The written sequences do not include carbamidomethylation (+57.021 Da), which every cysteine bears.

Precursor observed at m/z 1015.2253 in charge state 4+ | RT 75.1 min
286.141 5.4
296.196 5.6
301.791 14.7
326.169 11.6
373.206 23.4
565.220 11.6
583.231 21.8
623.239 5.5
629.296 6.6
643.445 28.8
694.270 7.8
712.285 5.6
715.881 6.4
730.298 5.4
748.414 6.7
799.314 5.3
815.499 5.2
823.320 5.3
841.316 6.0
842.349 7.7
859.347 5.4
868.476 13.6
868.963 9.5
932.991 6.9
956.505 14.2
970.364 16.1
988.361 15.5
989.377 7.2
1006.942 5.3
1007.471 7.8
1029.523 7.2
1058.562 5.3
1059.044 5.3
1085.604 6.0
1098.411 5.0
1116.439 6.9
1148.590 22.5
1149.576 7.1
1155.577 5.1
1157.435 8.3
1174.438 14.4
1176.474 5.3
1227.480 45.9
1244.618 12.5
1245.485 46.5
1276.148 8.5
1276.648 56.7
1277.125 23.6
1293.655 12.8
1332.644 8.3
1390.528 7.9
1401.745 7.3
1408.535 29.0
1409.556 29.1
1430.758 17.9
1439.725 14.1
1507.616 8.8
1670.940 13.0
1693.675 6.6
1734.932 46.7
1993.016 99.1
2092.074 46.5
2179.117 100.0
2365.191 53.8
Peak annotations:
mz,ion
643.445,y6
815.499,y8 +GD
1148.590,y11 +GM[Oxidation]E
1439.725,y13 +YK
1734.932,y16 +PVV
1993.016,y18 +EE
2092.074,y19 +V
2179.117,y20 +S
2365.191,y21 +W
1276.148,y23^2+ +GE
730.298,b7
988.361,b9 +EE
1174.438,b10 +W
1245.485,b11 +A
1408.535,b12 +Y
1507.616,b13 +V
1693.675,b15 +GE
1670.940,y16-CH4SO
583.231,b6-H2O
712.285,b7-H2O
841.316,b8-H2O
970.364,b9-H2O
1227.480,b11-H2O
1390.528,b12-H2O
296.196,int PVV
326.169,int EPV
Call: ETGPDTEEEWAYVGEWSVEEPVVYKGM[Oxidation]EGDKGLVVK (very likely, 90%)
Elemental formula: C181H269N41O63S
Calculated monoisotopic mass: 4056.8827 Da
Precursor error: -2.6 ppm
Matched intensity: 63%
Cleavages seen: 15 of 35
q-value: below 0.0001
From protein: Calcium-binding protein cnx1 (SMACR_04852, A0A8S8ZU24)
Location: 80-115
Organism: Sordaria macrospora
Precursor neutral mass: 4056.872 Da
Order not fixed by the main ion series: E1-E7, G14-E15, P21-V23, Y24-K25, G26-E28, G29-D30, K31-K36

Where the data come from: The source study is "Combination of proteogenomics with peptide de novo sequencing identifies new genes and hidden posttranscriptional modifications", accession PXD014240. Source species: Sordaria macrospora. Sample details: strain: R19027 (wild type); genotype: wild type; genome: PRJNA391581; material: mycelium; time: 7 days; medium: BMM liquid medium; method: trypsin digestion, pH 8. Protein digestion was performed with trypsin.